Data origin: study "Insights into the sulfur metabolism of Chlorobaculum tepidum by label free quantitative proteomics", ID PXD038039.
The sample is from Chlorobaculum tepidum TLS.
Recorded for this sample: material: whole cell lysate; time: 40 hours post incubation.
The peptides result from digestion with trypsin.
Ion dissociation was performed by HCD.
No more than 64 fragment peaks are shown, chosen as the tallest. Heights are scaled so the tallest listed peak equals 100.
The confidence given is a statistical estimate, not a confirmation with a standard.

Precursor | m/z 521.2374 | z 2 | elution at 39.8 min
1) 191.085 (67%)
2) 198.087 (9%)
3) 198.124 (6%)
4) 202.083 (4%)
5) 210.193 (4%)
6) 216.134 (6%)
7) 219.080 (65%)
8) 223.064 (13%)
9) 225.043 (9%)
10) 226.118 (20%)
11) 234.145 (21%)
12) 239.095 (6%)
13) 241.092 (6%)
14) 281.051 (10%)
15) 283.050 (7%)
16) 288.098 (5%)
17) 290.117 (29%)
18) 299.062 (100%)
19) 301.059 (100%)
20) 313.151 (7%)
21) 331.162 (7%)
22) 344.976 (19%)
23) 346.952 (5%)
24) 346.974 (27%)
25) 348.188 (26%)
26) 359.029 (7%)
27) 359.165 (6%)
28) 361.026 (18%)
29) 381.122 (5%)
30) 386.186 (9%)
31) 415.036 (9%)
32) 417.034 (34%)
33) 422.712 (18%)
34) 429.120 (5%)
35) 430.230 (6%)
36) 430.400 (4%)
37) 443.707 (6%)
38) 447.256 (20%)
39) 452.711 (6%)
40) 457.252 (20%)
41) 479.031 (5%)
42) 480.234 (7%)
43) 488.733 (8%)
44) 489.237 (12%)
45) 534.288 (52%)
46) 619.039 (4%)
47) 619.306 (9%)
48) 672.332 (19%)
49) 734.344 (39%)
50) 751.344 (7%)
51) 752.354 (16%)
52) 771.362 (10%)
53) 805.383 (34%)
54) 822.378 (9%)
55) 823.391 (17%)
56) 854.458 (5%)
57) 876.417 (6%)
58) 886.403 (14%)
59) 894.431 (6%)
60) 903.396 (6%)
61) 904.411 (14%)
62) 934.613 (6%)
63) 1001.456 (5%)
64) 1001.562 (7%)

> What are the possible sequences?
M[Oxidation]AAW[Dioxidation]SVNSK, 0.90

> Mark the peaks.
191.085 a2, 216.134 y2-H2O, 219.080 b2, 226.118 b3-CH4SO, 234.145 y2, 290.117 b3, 331.162 y3-NH3, 348.188 y3, 430.230 y4-NH3, 447.256 y4, 489.237 parent-CH4SO++, 534.288 y5, 734.344 y6-H2O, 752.354 y6, 805.383 y7-H2O, 823.391 y7, 876.417 y8-H2O, 894.431 y8

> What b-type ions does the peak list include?
b2 and b3.

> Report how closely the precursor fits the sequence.
+0.5 ppm, based on a calculated m/z of 521.2371.